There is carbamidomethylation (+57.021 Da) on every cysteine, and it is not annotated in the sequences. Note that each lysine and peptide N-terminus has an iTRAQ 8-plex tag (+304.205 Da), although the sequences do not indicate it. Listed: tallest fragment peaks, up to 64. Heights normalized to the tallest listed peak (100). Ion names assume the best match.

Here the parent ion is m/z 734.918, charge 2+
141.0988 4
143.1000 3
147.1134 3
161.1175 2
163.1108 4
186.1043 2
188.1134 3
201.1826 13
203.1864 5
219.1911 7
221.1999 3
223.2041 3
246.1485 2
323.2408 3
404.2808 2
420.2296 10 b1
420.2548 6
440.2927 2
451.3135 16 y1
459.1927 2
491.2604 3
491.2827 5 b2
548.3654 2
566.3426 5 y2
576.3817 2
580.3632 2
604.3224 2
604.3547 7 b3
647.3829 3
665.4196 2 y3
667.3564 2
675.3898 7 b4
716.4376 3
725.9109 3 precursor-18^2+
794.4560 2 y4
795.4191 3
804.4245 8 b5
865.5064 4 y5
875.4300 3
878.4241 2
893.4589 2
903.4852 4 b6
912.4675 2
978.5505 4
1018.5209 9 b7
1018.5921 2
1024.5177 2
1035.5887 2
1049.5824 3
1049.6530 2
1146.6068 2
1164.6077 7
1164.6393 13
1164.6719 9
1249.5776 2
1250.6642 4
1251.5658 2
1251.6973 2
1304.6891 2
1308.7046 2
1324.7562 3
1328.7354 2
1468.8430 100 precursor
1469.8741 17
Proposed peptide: DALAEVDK (0.99)
PTMs: only the fixed ones
Calculated mass: 1467.8394 Da
Explained intensity: 50%
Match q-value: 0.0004
Protein: V-type proton ATPase catalytic subunit A (Ahy_A04g021649, A0A445DLJ6)
Position in protein: 586-593
Taxon: Arachis hypogaea
Stretches of unproven order: none

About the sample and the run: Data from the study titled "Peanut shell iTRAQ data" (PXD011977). The sample is from Arachis hypogaea. Sample details: run type: fraction series; material: shell; extract: high-pH reversed-phase peptide fraction; itraq channels: mixed treatment conditions. Proteolysis: trypsin. MS instrument: TripleTOF 5600.